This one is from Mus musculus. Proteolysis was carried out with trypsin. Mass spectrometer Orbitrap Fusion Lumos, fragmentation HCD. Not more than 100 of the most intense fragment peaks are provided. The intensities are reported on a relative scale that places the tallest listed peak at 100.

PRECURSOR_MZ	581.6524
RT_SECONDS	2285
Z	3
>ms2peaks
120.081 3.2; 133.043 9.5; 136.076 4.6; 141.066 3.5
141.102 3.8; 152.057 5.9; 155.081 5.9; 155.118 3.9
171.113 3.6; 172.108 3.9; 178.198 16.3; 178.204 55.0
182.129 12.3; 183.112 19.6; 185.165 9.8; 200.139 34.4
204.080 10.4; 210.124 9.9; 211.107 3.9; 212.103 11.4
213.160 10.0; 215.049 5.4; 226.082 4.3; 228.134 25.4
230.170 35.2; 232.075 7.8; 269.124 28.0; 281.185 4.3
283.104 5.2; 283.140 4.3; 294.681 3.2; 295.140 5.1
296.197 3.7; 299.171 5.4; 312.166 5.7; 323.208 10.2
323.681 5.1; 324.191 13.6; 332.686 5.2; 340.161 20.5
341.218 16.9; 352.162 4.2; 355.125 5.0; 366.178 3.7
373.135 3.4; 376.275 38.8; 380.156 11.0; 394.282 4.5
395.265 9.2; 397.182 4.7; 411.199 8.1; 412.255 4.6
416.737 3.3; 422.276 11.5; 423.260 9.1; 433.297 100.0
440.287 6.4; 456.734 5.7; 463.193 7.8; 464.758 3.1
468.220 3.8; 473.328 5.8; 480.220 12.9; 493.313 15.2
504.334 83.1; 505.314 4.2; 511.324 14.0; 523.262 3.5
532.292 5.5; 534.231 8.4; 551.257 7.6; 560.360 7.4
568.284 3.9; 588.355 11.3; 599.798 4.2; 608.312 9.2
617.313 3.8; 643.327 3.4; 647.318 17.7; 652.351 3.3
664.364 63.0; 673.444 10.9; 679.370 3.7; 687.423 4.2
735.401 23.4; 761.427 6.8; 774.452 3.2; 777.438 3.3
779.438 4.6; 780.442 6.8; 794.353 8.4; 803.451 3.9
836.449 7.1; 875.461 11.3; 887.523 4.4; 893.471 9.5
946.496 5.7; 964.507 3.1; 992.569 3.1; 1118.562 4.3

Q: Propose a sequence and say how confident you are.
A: QVLVAPGNAGTAC[+57.0215]AGK[+229.1629], 99%

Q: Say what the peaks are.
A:
mz,ion
376.28,y1 +K[+229.1629]
433.30,y2 +G
504.33,y3 +A
664.36,y4 +C[+57.0215]
332.69,y4++
735.40,y5 +A
836.45,y6 +T
893.47,y7 +G
964.51,y8 +A
568.28,y10++ +GN
228.13,b2 +QV
341.22,b3 +L
440.29,b4 +V
511.32,b5 +A
779.44,b8 +PGN
875.46,y7-H2O
946.50,y8-H2O
643.33,y12-H2O++
210.12,b2-H2O
211.11,b2-NH3
323.21,b3-H2O
324.19,b3-NH3
422.28,b4-H2O
423.26,b4-NH3
493.31,b5-H2O
761.43,b8-H2O
200.14,a2
155.08,int(PG)
171.11,int(VA)
185.17,int(VL-CO)
204.08,int(AC[+57.0215]-CO)
213.16,int(VL)
232.08,int(AC[+57.0215])
269.12,int(PGN)
340.16,int(APGN)
397.18,int(PGNAG)
133.04,immonium C(cam)
230.17,whole tag

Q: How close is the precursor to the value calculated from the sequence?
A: That is an error of +0.3 ppm, since the calculated m/z is 581.6522.

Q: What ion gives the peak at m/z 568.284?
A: You are looking at y10++ at m/z 568.284, which corresponds to the last 10 residues (GNAGTACAGK), charge 2+.